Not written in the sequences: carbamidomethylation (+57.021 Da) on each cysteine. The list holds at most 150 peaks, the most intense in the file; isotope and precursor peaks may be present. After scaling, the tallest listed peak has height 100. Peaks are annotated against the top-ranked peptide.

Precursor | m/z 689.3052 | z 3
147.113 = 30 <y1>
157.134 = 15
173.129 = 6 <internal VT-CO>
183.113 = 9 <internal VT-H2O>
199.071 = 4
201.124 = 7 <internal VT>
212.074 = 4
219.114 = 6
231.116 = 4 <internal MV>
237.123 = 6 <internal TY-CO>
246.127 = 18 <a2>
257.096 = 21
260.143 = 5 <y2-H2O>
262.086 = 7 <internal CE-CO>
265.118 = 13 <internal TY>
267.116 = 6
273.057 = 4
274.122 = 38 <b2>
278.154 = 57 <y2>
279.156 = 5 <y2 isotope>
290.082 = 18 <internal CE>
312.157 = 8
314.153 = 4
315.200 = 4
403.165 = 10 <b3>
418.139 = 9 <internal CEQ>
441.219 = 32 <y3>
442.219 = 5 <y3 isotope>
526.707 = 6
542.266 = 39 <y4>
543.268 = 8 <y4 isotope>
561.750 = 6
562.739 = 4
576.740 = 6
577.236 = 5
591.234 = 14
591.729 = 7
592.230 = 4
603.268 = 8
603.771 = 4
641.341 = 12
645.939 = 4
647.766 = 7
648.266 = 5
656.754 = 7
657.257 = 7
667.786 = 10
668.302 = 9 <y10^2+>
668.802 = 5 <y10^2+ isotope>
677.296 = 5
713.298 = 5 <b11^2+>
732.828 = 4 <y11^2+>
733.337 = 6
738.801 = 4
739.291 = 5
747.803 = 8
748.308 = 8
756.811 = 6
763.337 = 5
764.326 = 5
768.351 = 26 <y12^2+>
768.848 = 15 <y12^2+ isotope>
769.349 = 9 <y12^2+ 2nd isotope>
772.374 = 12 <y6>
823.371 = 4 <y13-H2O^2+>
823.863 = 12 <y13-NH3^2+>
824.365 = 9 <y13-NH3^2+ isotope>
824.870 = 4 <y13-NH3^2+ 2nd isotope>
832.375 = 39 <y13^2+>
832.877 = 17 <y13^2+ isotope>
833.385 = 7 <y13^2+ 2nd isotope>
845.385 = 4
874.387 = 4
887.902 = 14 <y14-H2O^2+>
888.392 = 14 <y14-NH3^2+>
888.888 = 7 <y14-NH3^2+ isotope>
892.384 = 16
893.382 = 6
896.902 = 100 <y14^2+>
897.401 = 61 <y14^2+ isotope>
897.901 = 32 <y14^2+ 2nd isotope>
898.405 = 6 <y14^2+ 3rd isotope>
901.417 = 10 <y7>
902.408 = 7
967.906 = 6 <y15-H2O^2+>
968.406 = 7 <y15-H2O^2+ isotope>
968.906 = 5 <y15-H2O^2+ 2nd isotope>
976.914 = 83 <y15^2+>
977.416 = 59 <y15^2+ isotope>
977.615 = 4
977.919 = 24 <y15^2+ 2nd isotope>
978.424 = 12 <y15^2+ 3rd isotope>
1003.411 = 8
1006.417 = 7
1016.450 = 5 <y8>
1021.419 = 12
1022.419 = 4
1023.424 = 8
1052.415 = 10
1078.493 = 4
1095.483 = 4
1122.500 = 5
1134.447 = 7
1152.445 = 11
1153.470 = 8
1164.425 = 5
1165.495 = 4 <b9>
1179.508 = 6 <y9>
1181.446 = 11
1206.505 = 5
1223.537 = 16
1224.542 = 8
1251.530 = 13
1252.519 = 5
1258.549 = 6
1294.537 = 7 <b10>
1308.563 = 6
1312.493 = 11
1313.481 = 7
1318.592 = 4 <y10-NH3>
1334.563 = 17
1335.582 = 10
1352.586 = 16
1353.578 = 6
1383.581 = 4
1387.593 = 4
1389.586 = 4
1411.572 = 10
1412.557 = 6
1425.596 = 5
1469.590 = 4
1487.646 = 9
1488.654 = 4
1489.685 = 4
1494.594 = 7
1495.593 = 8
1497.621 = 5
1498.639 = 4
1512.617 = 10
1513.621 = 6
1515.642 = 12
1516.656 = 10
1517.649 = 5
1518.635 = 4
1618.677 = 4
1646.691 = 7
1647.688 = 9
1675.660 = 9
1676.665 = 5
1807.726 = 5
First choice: LCEQAERYDEMVTYMK
Assignment confidence: firm, 99%
Precursor error: -0.8 ppm; Explained intensity: 59%; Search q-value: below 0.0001; Protein match: 14-3-3 domain-containing protein (FUG_LOCUS257635, A0A4E9ECY4); Residues: 32-47; Neutral mass: 2064.894 Da; Stretches of unproven order: none

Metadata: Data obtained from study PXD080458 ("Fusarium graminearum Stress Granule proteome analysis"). The sample was sourced from Fusarium graminearum. The sample: extract: stress granule-enriched fraction. Enzyme used for proteolysis: trypsin. These spectra were measured on Q Exactive.